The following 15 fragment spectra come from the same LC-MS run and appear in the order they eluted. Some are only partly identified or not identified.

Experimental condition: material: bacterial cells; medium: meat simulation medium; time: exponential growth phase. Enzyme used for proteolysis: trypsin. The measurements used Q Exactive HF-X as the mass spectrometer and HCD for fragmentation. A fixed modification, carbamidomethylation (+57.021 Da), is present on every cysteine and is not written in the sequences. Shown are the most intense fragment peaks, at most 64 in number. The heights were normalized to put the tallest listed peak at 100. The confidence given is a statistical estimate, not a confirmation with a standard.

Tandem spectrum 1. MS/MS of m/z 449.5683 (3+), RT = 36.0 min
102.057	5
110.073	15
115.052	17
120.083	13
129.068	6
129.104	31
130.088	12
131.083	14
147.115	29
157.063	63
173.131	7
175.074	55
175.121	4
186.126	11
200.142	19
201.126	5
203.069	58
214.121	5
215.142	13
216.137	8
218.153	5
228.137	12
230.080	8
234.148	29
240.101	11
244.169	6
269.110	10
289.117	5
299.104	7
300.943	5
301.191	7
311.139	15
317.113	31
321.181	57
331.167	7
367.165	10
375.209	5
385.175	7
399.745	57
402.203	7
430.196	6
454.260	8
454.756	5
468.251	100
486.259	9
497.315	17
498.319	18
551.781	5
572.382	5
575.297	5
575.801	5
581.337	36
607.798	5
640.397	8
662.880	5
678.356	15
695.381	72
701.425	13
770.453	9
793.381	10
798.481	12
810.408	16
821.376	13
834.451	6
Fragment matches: 147.115: y1 | 244.169: y2 | 301.191: y3 | 834.451: y8 | 486.259: y9++ | 551.781: y10++ | 129.104: y1-H2O | 130.088: y1-NH3 | 497.315: y5-H2O | 770.453: y8-CH4SO | 454.260: y9-CH4SO++ | 215.142: a2 | 102.057: imm(E) | 110.073: imm(H)
First choice: LEMHATM(+15.99)LTGPK via the M+2 peak
Confidence: high
Alternative assignments: n/a
Mods: oxidation on M7 | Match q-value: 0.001

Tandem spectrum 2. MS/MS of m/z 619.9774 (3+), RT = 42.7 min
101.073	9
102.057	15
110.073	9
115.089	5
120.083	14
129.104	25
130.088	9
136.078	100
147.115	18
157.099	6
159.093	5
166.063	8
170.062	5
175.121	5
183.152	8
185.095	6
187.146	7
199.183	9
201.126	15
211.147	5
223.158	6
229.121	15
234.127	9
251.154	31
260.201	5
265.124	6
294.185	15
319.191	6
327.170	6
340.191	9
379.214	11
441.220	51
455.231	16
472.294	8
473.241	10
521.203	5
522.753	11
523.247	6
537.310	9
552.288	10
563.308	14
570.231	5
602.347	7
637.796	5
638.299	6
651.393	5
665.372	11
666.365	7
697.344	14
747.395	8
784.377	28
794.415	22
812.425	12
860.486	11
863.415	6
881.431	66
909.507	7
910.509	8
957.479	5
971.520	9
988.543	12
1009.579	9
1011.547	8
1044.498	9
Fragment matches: 147.115: y1 | 294.185: y2 | 537.310: y5 | 697.344: y6 | 784.377: y7 | 881.431: y8 | 441.220: y8++ | 1044.498: y9 | 522.753: y9++ | 473.241: b4 | 812.425: b7 | 129.104: y1-H2O | 130.088: y1-NH3 | 863.415: y8-H2O | 327.170: b3-H2O | 455.231: b4-H2O | 552.288: b5-H2O | 665.372: b6-H2O | 794.415: b7-H2O | 957.479: b8-H2O | 102.057: a1 | 157.099: internal-PS-CO | 183.152: internal-PL-CO | 185.095: internal-PS | 211.147: internal-PL | 340.191: internal-PLE | 101.073: imm(Q) | 120.083: imm(F) | 136.078: imm(Y)
First choice: ESKQPLEYPSCGSVFK via the M+2 peak
Confidence: very high
Alternative assignments: n/a
Mods: only the fixed ones | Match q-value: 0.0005

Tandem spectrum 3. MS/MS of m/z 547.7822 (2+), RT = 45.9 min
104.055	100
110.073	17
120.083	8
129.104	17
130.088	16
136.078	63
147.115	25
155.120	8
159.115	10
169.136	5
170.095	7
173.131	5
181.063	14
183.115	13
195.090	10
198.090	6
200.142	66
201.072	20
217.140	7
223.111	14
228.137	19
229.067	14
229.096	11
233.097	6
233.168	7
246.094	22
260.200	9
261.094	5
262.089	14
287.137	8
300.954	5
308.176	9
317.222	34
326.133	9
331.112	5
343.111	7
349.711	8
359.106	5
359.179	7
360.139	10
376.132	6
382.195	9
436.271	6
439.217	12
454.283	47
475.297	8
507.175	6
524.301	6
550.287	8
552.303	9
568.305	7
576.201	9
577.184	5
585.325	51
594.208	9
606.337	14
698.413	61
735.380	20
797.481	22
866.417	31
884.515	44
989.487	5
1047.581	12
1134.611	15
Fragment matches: 147.115: y1 | 260.200: y2 | 475.297: y4 | 606.337: y5 | 735.380: y6 | 866.417: y7 | 228.137: b2 | 359.179: b3 | 129.104: y1-H2O | 130.088: y1-NH3 | 200.142: a2 | 104.055: imm(M)
First choice: NLMEMSQLK via the M+1 peak
Confidence: very high
Alternative assignments: n/a
Mods: none | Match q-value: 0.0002

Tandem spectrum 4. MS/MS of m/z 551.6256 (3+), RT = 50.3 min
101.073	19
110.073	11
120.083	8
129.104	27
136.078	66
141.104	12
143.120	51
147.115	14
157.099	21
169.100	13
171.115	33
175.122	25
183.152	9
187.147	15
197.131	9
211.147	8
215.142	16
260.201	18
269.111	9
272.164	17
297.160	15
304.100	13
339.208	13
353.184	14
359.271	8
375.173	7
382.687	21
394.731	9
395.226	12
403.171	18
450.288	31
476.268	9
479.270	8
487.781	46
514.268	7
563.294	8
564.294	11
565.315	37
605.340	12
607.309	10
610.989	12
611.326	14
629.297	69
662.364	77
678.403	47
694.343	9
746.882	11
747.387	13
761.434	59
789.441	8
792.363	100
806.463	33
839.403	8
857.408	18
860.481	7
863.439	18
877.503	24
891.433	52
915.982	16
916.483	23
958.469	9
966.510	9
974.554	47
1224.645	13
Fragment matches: 147.115: y1 | 260.201: y2 | 359.271: y3 | 605.340: y5 | 662.364: y6 | 761.434: y7 | 514.268: b4 | 629.297: b5 | 792.363: b6 | 891.433: b7 | 129.104: y1-H2O | 863.439: a7 | 304.100: internal-GMD | 403.171: internal-VGMD | 136.078: imm(Y)
First choice: LREDDYVVGMDVLK via the M+1 peak
Confidence: very high
Alternative assignments: n/a
Mods: none | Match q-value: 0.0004

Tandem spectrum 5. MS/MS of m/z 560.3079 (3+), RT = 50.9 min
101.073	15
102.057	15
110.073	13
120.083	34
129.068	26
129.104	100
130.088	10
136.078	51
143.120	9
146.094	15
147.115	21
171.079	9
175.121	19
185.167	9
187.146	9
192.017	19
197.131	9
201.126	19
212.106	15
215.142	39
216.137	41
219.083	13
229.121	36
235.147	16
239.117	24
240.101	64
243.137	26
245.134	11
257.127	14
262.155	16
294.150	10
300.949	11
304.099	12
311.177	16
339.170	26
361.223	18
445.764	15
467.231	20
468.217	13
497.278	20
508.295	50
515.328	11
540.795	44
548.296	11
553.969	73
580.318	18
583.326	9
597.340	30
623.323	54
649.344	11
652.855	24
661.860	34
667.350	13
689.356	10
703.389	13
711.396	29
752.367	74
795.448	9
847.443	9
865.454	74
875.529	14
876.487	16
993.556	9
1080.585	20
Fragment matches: 175.121: y1 | 262.155: y2 | 361.223: y3 | 508.295: y4 | 623.323: y5 | 752.367: y6 | 865.454: y7 | 993.556: y8 | 497.278: y8++ | 1080.585: y9 | 540.795: y9++ | 597.340: y10++ | 661.860: y11++ | 711.396: y12++ | 257.127: b2 | 847.443: y7-H2O | 652.855: y11-H2O++ | 239.117: b2-H2O | 240.101: b2-NH3 | 339.170: b3-NH3 | 467.231: b4-H2O | 468.217: b4-NH3 | 580.318: b5-H2O | 667.350: b6-H2O | 795.448: b7-H2O | 101.073: a1 | 553.969: precursor-H2O+++ | 201.126: internal-IS | 215.142: internal-EI-CO | 216.137: internal-SK | 229.121: internal-VE | 243.137: internal-EI | 102.057: imm(E) | 120.083: imm(F)
First choice: QQVEISKLEDFVSR via the M+1 peak
Confidence: very high
Alternative assignments: n/a
Mods: none | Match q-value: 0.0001

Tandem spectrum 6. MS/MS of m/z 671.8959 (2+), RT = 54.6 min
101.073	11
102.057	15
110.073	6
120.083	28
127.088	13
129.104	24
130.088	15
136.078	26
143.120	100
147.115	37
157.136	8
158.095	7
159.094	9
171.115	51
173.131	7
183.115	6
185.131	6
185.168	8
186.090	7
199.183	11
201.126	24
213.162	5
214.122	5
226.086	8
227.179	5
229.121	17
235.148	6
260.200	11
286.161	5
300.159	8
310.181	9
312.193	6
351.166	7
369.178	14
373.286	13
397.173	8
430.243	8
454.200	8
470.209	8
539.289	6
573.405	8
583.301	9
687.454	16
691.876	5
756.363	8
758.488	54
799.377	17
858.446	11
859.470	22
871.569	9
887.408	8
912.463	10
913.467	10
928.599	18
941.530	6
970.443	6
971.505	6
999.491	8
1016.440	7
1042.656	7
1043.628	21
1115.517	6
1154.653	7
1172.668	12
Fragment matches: 147.115: y1 | 260.200: y2 | 373.286: y3 | 573.405: y5 | 687.454: y6 | 758.488: y7 | 871.569: y8 | 928.599: y9 | 1043.628: y10 | 1172.668: y11 | 171.115: b2 | 300.159: b3 | 129.104: y1-H2O | 130.088: y1-NH3 | 1154.653: y11-H2O | 397.173: b4-H2O | 454.200: b5-H2O | 143.120: a2 | 157.136: internal-IA-CO | 158.095: internal-AN-CO | 173.131: internal-SI-CO | 183.115: internal-SI-H2O | 185.131: internal-IA | 186.090: internal-AN | 199.183: internal-IL-CO | 201.126: internal-SI | 227.179: internal-IL | 102.057: imm(E)
First choice: GIEN(+0.98)GIANSILIK
Confidence: very high
Alternative assignments: n/a
Mods: deamidation on N4 | Precursor mass error: +20.0 ppm | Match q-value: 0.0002

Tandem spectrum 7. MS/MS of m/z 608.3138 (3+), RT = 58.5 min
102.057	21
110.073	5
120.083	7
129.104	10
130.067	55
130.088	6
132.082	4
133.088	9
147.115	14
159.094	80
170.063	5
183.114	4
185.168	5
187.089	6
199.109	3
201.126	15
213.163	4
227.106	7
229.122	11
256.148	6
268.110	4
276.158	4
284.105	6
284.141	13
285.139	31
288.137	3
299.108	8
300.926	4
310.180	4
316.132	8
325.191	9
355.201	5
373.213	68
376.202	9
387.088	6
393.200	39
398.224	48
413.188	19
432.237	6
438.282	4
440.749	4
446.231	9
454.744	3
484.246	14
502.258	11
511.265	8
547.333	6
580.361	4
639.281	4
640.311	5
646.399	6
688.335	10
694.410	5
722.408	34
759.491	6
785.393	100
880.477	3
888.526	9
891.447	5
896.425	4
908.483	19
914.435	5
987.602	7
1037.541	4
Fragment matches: 147.115: y1 | 276.158: y2 | 373.213: y3 | 502.258: y4 | 688.335: y5 | 785.393: y6 | 393.200: y6++ | 914.435: y7 | 285.139: b2 | 398.224: b3 | 722.408: b6 | 908.483: b7 | 454.744: b7++ | 1037.541: b8 | 129.104: y1-H2O | 130.088: y1-NH3 | 355.201: y3-H2O | 484.246: y4-H2O | 896.425: y7-H2O | 446.231: b7-NH3++ | 694.410: a6 | 199.109: internal-EP-CO | 227.106: internal-EP | 256.148: internal-PW-CO | 284.141: internal-PW | 288.137: internal-WE-CO | 316.132: internal-WE | 325.191: internal-PLN | 413.188: internal-WEP | 102.057: imm(E) | 110.073: imm(H) | 120.083: imm(F) | 159.094: imm(W)
First choice: FHLPLNWEPWEPEK via the M+1 peak
Confidence: very high
Alternative assignments: n/a
Mods: none | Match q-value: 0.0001

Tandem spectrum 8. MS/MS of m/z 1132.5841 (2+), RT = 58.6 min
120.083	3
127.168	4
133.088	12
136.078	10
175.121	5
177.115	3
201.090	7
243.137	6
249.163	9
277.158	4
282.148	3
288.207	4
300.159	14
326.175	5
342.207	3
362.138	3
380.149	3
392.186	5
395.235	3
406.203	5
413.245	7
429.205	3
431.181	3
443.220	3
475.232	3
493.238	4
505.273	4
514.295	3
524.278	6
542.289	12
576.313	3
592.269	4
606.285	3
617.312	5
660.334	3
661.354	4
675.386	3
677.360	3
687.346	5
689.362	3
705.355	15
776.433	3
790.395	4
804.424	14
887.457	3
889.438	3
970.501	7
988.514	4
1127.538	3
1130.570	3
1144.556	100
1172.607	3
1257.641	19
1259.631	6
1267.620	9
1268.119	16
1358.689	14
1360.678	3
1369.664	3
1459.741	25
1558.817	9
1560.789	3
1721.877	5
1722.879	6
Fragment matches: 175.121: y1 | 288.207: y2 | 661.354: y5 | 790.395: y6 | 1144.556: y9 | 1257.641: y10 | 1358.689: y11 | 1459.741: y12 | 1558.817: y13 | 1721.877: y14 | 201.090: b2 | 300.159: b3 | 413.245: b4 | 542.289: b5 | 705.355: b6 | 804.424: b7 | 1127.538: y9-NH3 | 282.148: b3-H2O | 395.235: b4-H2O | 524.278: b5-H2O | 687.346: b6-H2O | 887.457: b8-H2O | 988.514: b9-H2O | 514.295: a5 | 677.360: a6 | 776.433: a7 | 243.137: internal-LE | 342.207: internal-VLE | 392.186: internal-EYV | 406.203: internal-LEY | 493.238: internal-EYVT | 505.273: internal-VLEY | 136.078: imm(Y) | 1722.879: y14 isotope
First choice: EAVLEYVTTLPQEECNVLR via the M+1 peak
Confidence: very high
Alternative assignments: n/a
Mods: only the fixed ones | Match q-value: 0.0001

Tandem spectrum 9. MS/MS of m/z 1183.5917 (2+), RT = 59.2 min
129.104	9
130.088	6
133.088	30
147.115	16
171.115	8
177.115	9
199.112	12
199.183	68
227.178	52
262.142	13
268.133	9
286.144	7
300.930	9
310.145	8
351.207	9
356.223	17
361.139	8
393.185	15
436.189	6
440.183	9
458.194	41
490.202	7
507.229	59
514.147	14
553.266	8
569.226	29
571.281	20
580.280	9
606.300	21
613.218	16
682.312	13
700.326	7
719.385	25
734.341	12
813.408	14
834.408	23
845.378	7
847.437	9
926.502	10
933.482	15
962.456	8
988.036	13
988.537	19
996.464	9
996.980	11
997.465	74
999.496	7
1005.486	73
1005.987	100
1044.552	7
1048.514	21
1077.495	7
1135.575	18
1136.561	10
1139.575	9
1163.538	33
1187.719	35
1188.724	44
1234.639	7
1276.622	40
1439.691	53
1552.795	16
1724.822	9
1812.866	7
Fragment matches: 147.115: y1 | 262.142: y2 | 393.185: y3 | 507.229: y4 | 606.300: y5 | 719.385: y6 | 834.408: y7 | 933.482: y8 | 1048.514: y9 | 1163.538: y10 | 1276.622: y11 | 1439.691: y12 | 1724.822: y15 | 1005.486: y18++ | 227.178: b2 | 356.223: b3 | 813.408: b8 | 926.502: b9 | 129.104: y1-H2O | 130.088: y1-NH3 | 490.202: y4-NH3 | 996.980: y18-NH3++ | 199.183: a2 | 268.133: internal-PTS-H2O | 286.144: internal-PTS | 361.139: internal-TSGD | 458.194: internal-PTSGD | 571.281: internal-PTSGDI | 1005.987: y18++ isotope
First choice: LIEPTSGDIYLDDVDLVNMDK via the M+1 peak
Confidence: very high
Alternative assignments: n/a
Mods: none | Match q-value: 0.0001

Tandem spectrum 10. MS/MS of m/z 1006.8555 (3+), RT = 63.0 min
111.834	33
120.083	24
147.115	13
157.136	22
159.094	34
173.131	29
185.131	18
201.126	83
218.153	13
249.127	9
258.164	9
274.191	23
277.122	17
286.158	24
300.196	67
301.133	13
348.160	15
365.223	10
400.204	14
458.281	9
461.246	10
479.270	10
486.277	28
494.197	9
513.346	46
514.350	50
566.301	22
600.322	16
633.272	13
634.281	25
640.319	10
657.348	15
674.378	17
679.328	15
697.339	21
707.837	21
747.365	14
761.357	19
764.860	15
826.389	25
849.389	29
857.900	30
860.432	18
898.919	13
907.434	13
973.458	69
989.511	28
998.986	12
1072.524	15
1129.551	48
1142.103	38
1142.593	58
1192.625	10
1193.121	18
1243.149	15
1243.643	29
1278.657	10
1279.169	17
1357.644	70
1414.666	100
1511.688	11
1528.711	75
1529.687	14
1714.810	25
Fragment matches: 274.191: y2 | 1142.103: y22++ | 1192.625: y23++ | 1243.149: y24++ | 1278.657: y25++ | 185.131: b2 | 461.246: b4 | 1279.169: b25++ | 157.136: a2 | 120.083: imm(F) | 1193.121: y23++ isotope | 1243.643: y24++ isotope
First choice: AIFEATTPSISSVGHETDTTIADLVADVR via the M+2 peak
Confidence: low
Alternative assignments: n/a

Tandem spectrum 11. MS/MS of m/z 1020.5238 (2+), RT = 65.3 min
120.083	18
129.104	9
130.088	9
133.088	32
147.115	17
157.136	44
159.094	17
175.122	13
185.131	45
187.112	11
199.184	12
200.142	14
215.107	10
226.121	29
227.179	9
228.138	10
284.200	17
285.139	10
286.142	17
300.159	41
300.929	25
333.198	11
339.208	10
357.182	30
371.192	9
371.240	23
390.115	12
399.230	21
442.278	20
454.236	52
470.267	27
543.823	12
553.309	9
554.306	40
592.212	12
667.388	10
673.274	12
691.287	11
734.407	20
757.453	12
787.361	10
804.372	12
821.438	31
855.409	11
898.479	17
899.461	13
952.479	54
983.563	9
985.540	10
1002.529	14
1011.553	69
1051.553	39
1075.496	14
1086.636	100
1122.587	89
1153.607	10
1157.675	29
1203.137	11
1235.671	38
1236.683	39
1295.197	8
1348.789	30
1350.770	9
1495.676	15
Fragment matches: 175.122: y1 | 734.407: y6 | 821.438: y7 | 952.479: y8 | 1051.553: y9 | 1122.587: y10 | 1235.671: y11 | 592.212: b5 | 691.287: b6 | 804.372: b7 | 673.274: b6-H2O | 284.200: internal-IAV | 390.115: internal-NCD | 120.083: imm(F) | 1236.683: y11 isotope
First choice: TTNCDVLIAVMSGNFLQR via the M+1 peak
Confidence: high
Alternative assignments: n/a
Mods: only the fixed ones | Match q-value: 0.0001

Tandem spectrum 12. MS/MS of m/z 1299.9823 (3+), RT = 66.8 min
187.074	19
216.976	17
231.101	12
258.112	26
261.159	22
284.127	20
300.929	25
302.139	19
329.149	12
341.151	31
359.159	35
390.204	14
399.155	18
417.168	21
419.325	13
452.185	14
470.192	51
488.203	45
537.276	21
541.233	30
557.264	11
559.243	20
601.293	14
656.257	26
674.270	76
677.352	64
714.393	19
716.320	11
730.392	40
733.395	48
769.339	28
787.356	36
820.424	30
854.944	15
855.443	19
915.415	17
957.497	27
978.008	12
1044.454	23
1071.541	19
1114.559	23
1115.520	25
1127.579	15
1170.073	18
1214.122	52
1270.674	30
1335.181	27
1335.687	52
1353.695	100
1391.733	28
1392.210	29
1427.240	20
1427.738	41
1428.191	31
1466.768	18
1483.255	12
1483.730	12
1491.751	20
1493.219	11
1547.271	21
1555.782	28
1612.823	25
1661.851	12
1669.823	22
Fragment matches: 261.159: y3 | 390.204: y4 | 537.276: y5 | 733.395: y7 | 820.424: y8 | 957.497: y9 | 1127.579: y11 | 1353.695: y13 | 677.352: y13++ | 1466.768: y14 | 854.944: y16++ | 978.008: y18++ | 1114.559: y21++ | 1214.122: y23++ | 1270.674: y24++ | 1335.181: y25++ | 1391.733: y26++ | 1427.240: y27++ | 1491.751: y28++ | 1555.782: y29++ | 187.074: b2 | 258.112: b3 | 359.159: b4 | 488.203: b5 | 559.243: b6 | 674.270: b7 | 787.356: b8 | 915.415: b9 | 1044.454: b10 | 1669.823: b16 | 1335.687: y13-H2O | 1170.073: y22-NH3++ | 1483.255: y28-NH3++ | 1547.271: y29-NH3++ | 341.151: b4-H2O | 470.192: b5-H2O | 541.233: b6-H2O | 656.257: b7-H2O | 769.339: b8-H2O | 231.101: internal-TE | 284.127: internal-PEG | 302.139: internal-ATE | 329.149: internal-QEA | 417.168: internal-DATE | 855.443: y16++ isotope | 1427.738: y27++ isotope
First choice: ADATEADIQEALEIAQSADFVNQLPEGIHSPVFEGGK via the M+1 peak
Confidence: very high
Alternative assignments: n/a
Mods: none | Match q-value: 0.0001

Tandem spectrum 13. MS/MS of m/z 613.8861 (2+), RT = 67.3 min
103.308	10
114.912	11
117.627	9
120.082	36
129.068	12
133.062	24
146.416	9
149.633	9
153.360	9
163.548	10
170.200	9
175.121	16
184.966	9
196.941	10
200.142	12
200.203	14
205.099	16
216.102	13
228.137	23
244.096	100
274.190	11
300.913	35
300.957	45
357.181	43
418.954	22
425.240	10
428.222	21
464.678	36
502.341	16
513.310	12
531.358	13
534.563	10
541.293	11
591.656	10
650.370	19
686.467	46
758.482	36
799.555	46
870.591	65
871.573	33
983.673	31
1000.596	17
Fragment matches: 175.121: y1 | 502.341: y4 | 686.467: y6 | 799.555: y7 | 870.591: y8 | 983.673: y9 | 244.096: b2 | 357.181: b3 | 428.222: b4 | 216.102: a2
First choice: N(+0.98)QIAIALTLLR
Confidence: moderate
Alternative assignments: NQ(+0.98)IAIALTLLR - very low
The doubt is over which residue is modified.

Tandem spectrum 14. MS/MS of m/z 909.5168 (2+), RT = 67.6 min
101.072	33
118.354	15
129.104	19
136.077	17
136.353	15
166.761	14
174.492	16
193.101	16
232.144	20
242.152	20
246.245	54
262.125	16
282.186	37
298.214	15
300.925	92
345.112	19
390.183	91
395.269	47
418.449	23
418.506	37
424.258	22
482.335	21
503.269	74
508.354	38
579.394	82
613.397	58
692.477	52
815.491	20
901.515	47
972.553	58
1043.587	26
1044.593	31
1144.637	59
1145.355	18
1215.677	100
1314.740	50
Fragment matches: 232.144: y2 | 901.515: y9 | 972.553: y10 | 1043.587: y11 | 1144.637: y12 | 1215.677: y13 | 1314.740: y14 | 262.125: b2 | 390.183: b3 | 503.269: b4 | 101.072: imm(Q) | 1044.593: y11 isotope
First choice: NFQLVATAASGIEALVGR via the M+1 peak
Confidence: high
Alternative assignments: n/a
Mods: none | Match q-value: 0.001

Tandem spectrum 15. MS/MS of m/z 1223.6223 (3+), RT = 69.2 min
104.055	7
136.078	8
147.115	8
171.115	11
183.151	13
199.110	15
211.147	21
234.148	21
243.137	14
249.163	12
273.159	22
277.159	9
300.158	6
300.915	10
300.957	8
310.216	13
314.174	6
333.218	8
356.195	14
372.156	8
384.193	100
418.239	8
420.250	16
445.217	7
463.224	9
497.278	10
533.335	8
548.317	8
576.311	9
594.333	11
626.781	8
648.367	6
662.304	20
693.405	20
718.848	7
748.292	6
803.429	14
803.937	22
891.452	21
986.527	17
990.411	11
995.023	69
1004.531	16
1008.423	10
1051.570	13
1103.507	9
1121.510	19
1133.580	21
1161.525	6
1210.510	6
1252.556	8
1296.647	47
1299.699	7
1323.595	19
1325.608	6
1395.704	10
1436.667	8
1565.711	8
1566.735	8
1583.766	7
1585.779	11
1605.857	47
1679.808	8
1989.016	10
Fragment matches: 147.115: y1 | 234.148: y2 | 333.218: y3 | 420.250: y4 | 533.335: y5 | 648.367: y6 | 891.452: y8 | 1004.531: y9 | 1133.580: y10 | 1296.647: y11 | 1395.704: y12 | 1605.857: y14 | 803.429: y14++ | 1989.016: y18 | 995.023: y18++ | 1051.570: y19++ | 277.159: b2 | 463.224: b4 | 576.311: b5 | 1008.423: b9 | 1121.510: b10 | 1252.556: b11 | 1323.595: b12 | 1436.667: b13 | 1565.711: b14 | 986.527: y9-H2O | 445.217: b4-H2O | 990.411: b9-H2O | 1103.507: b10-H2O | 249.163: a2 | 548.317: a5 | 171.115: internal-GI | 183.151: internal-IP-CO | 199.110: internal-PT | 211.147: internal-IP | 243.137: internal-IE | 300.158: internal-IEG | 310.216: internal-PLV | 314.174: internal-ALE | 384.193: internal-PTGQ | 594.333: internal-PTGQPL | 104.055: imm(M) | 136.078: imm(Y) | 803.937: y14++ isotope
First choice: YIEGISDDDIMALEIPTGQPLVYELNEDLSVSK via the M+2 peak
Confidence: very high
Alternative assignments: n/a
Mods: none | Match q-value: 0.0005